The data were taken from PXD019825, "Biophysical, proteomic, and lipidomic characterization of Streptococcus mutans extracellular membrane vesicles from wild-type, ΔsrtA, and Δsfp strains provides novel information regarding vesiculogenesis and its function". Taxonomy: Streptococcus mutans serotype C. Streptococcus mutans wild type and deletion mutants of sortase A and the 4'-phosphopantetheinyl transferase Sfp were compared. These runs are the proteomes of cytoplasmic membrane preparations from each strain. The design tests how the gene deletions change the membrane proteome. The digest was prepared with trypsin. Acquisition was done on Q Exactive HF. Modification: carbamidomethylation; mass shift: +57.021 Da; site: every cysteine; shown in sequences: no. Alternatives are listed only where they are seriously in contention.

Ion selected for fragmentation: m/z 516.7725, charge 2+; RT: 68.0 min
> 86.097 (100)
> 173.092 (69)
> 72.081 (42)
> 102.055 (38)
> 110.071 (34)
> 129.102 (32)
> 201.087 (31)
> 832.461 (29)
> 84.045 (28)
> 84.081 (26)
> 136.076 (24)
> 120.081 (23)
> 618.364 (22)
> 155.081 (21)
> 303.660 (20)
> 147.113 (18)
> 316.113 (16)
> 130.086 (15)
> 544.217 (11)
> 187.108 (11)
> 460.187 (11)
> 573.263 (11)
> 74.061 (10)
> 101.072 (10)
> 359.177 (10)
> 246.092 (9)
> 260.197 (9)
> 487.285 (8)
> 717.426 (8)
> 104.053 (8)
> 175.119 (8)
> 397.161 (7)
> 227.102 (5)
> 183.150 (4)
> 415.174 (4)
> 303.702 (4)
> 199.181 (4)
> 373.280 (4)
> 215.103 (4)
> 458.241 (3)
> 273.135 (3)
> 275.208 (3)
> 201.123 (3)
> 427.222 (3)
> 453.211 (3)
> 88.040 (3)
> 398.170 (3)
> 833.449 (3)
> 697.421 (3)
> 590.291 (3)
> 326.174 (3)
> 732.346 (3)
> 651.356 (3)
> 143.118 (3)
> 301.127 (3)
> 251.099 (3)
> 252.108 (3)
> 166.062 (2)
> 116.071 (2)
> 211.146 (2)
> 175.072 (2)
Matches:
1. AEDVMNLLK | 0.99
PTMs: none
Elemental formula: C44H77N11O15S
Share of listed intensity explained: 67%
Cleavages seen: 6 of 8
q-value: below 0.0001
Order not fixed by the main ion series: A1-E2, M5-N6
Annotated peaks:
> 86.097 (100) = Imm-L/I
> 173.092 (69) = a2
> 72.081 (42) = Imm-V
> 102.055 (38) = Imm-E
> 110.071 (34) = unassigned
> 129.102 (32) = y1-H2O
> 201.087 (31) = b2
> 832.461 (29) = y7
> 84.045 (28) = Imm-E-H2O
> 84.081 (26) = Imm-K-NH3
> 136.076 (24) = unassigned
> 120.081 (23) = unassigned
> 618.364 (22) = y5
> 155.081 (21) = unassigned
> 303.660 (20) = unassigned
> 147.113 (18) = y1
> 316.113 (16) = b3
> 130.086 (15) = y1-NH3
> 544.217 (11) = unassigned
> 187.108 (11) = int. DV-CO
> 460.187 (11) = int. DVMN
> 573.263 (11) = unassigned
> 74.061 (10) = unassigned
> 101.072 (10) = unassigned
> 359.177 (10) = int. MNL
> 246.092 (9) = int. MN
> 260.197 (9) = y2
> 487.285 (8) = unassigned
> 717.426 (8) = y6
> 104.053 (8) = Imm-M
> 175.119 (8) = unassigned
> 397.161 (7) = unassigned
> 227.102 (5) = unassigned
> 183.150 (4) = unassigned
> 415.174 (4) = unassigned
> 303.702 (4) = unassigned
> 199.181 (4) = unassigned
> 373.280 (4) = y3
> 215.103 (4) = int. DV
> 458.241 (3) = int. VMNL
> 273.135 (3) = unassigned
> 275.208 (3) = unassigned
> 201.123 (3) = unassigned
> 427.222 (3) = unassigned
> 453.211 (3) = unassigned
> 88.040 (3) = Imm-D
> 398.170 (3) = unassigned
> 833.449 (3) = unassigned
> 697.421 (3) = unassigned
> 590.291 (3) = unassigned
> 326.174 (3) = unassigned
> 732.346 (3) = unassigned
> 651.356 (3) = unassigned
> 143.118 (3) = unassigned
> 301.127 (3) = unassigned
> 251.099 (3) = unassigned
> 252.108 (3) = unassigned
> 166.062 (2) = unassigned
> 116.071 (2) = unassigned
> 211.146 (2) = unassigned
> 175.072 (2) = unassigned